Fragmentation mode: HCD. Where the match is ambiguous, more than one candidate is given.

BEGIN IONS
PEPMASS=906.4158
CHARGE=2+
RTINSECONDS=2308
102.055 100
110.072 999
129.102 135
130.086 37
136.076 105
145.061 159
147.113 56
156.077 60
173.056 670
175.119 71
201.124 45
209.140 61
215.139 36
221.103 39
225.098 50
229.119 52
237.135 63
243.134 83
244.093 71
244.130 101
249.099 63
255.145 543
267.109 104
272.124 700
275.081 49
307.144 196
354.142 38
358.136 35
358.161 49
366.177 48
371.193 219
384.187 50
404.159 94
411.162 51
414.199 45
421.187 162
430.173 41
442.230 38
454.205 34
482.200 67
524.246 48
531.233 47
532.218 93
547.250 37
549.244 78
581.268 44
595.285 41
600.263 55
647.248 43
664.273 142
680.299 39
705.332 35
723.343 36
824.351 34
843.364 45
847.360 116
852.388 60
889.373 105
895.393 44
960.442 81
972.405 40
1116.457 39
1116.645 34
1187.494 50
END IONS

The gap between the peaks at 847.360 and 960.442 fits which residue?
Subtraction gives 113.082, which matches the residue mass of leucine or isoleucine (L/I) (113.084).

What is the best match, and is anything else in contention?
1. [Carbamyl]-EVVAGSHELGQDYEHV | 0.99

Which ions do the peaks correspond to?
* 110.07 = Imm-H
* 272.12 = b2
* 173.06 = b1
* 255.15 = y2
* 371.19 = b3
* 145.06 = a1
* 847.36 = y7
* 136.08 = Imm-Y
* 267.11 = int HE
* 244.13 = a2
* 102.06 = Imm-E
* 243.13 = int EL
* 960.44 = y8
* 244.09 = int QD
* 249.10 = int HE-H2O
* 237.14 = y2-H2O
* 852.39 = b8
* 411.16 = int GSHE
* 225.10 = int SH
* 384.19 = y3
* 366.18 = y3-H2O
* 414.20 = int LGQD
* 430.17 = int YEH
* 354.14 = int SHE
* 442.23 = b4
* 547.25 = y4
* 215.14 = int EL-CO
* 723.34 = b7
* 705.33 = b7-H2O

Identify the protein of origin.
Spectrin beta chain, non-erythrocytic 1 (SPTBN1, Q01082), residues 1718 to 1733.

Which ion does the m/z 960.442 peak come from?
The ion y8 accounts for m/z 960.442: the last 8 residues (LGQDYEHV), charge 1+.

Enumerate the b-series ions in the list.
b1, b2, b3, b4, b7 and b8.